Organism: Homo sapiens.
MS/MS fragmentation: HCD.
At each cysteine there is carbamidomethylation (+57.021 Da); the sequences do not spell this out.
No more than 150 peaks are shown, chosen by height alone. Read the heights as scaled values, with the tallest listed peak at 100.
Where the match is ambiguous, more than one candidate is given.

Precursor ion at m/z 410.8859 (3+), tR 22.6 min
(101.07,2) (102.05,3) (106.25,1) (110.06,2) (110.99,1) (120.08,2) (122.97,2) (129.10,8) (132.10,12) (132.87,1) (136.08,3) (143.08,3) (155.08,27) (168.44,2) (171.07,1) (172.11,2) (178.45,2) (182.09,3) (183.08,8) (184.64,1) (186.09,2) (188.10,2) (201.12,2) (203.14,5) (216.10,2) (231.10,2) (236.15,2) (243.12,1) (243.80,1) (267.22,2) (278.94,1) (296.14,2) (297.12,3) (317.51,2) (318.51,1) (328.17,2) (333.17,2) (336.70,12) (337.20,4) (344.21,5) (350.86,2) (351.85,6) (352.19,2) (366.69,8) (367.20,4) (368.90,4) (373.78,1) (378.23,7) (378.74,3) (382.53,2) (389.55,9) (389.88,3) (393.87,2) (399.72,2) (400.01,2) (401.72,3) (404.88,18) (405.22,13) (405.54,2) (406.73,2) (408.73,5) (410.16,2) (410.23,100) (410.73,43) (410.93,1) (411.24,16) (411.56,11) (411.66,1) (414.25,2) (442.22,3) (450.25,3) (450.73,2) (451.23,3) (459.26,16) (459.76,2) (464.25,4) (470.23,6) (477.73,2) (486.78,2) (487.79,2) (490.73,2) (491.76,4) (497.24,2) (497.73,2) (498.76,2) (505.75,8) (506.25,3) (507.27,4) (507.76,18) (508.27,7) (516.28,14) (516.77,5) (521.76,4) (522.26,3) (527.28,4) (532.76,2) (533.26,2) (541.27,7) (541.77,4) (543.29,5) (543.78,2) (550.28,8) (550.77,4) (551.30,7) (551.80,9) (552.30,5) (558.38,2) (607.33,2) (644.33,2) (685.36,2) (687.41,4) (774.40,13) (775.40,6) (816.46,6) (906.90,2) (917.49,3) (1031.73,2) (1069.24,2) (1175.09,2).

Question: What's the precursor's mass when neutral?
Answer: It is 1229.636 Da, since (m/z − 1.00728) × 3 gives that value.

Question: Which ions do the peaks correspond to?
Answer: 507.76: y9-17^2; 404.88: precursor-18^3; 459.26: y8^2; 516.28: y9^2; 405.22: precursor-18^3 M+1; 132.10: y1; 551.80: y10^2; 183.08: b2-17; 550.28: b10^2; 505.75: b9-18^2; 541.27: b10-18^2; 508.27: y9-17^2 M+1; 816.46: y7; 470.23: b8-18^2; 344.21: y6^2; 408.73: y7^2; 516.77: y9^2 M+1; 552.30: y10^2 M+1; 203.14: y2; 543.29: y10-17^2; 687.41: y6; 541.77: b10-18^2 M+1; 297.12: b3-17; 506.25: b9-18^2 M+1; 450.25: y8-18^2; 102.05: immonium E; 143.08: internal AA; 182.09: b2-18; 459.76: y8^2 M+1; 188.10: internal NT-28; 296.14: b3-18; 101.07: a1; 216.10: internal NT; 186.09: internal AN; 172.11: a2; 558.38: y5; 399.72: y7-18^2; 414.25: internal ERK; 231.10: internal TE

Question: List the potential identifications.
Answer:
* QANTEERKAAL - firm, 99%

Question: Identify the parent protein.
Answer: Gelsolin (GSN, P06396), residues 349 to 359.

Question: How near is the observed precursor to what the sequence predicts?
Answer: Using the theoretical m/z of 410.8861, one obtains an error of -0.4 ppm.

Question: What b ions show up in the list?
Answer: b10.

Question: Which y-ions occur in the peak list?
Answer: y1, y2, y5, y6, y7, y8, y9 and y10.